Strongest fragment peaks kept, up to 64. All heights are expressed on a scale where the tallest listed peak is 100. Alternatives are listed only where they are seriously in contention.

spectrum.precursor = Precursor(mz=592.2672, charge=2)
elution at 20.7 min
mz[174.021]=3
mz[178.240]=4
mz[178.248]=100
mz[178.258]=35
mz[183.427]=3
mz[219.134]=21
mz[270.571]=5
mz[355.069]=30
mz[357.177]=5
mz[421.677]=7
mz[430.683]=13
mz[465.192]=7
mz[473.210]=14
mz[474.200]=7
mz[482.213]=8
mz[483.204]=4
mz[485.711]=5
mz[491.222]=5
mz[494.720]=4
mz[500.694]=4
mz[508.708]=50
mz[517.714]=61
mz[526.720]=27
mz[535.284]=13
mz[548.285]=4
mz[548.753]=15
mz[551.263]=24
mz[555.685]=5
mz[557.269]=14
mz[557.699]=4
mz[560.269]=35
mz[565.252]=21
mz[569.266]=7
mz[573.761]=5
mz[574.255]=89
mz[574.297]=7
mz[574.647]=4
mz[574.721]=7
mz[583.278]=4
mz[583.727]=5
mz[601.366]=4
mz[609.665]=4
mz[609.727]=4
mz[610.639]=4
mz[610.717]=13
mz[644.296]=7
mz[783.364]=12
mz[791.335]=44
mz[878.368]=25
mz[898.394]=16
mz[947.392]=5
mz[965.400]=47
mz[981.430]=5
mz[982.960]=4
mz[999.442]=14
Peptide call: SPTDRSM[Oxidation]SSSL
Confidence in the match: high
Elemental formula: C45H78N14O21S | Theoretical neutral mass: 1182.5187 Da | Precursor error: +1.0 ppm | Intensity explained: 42% | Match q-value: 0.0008 | Protein match: Mediator of RNA polymerase II transcription subunit 24 (MED24, O75448) | Species: Homo sapiens | Precursor neutral mass: 1182.520 Da | Order taken from the database: none
Ion assignments: 219.13: y2, 430.68: b8-H2O²⁺, 474.20: b9-H2O²⁺, 483.20: b9²⁺, 491.22: y9-H2O²⁺, 517.71: b10-H2O²⁺, 526.72: b10²⁺, 548.75: y10²⁺, 557.27: b5, 560.27: p-CH4SO²⁺, 644.30: b6, 783.36: y7, 791.34: b7, 878.37: b8, 898.39: y8, 947.39: b9-H2O, 965.40: b9, 981.43: y9-H2O, 999.44: y9

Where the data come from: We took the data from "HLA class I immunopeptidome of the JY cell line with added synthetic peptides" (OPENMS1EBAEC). The sample comes from Homo sapiens. Peptides analyzed as is, no protease digest. For these spectra the fragmentation method was CID.